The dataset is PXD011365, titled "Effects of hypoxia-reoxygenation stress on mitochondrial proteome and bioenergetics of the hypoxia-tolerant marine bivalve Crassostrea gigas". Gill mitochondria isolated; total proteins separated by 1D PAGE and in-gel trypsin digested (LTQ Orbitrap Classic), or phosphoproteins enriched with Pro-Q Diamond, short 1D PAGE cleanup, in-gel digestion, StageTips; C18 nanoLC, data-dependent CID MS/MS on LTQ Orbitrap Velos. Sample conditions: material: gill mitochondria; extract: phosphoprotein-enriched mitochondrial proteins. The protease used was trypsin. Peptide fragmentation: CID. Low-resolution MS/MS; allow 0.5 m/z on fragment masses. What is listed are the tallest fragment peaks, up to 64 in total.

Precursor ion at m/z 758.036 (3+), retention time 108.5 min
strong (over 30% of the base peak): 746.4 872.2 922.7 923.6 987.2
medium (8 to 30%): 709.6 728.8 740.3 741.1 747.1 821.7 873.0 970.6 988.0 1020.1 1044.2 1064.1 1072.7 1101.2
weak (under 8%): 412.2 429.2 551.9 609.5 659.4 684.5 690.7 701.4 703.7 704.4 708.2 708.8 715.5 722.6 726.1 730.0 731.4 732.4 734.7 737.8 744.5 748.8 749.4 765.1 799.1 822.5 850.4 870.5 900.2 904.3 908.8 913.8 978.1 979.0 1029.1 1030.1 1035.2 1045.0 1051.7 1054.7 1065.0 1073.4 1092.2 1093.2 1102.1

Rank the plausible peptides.
AGGNETTLLVVDSEADDYFKK
Probability correct: 99%
Other possibilities: n/a

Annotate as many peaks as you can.
821.7 y14^2
872.2 y15^2
922.7 y16^2
987.2 y17^2
1044.2 y18^2
1072.7 y19^2
1101.2 y20^2
429.2 b5
744.5 b8

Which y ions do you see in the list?
y14, y15, y16, y17, y18, y19 and y20.

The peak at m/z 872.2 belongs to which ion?
That's y15^2 at m/z 872.2, in other words the last 15 residues (TLLVVDSEADDYFKK), charge 2+.

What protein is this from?
PDZ domain-containing protein (A0A8W8MQE5), residues 281 to 301 (shared; other genes: 1).

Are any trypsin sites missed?
The chain stayed uncut after K20, which makes 1.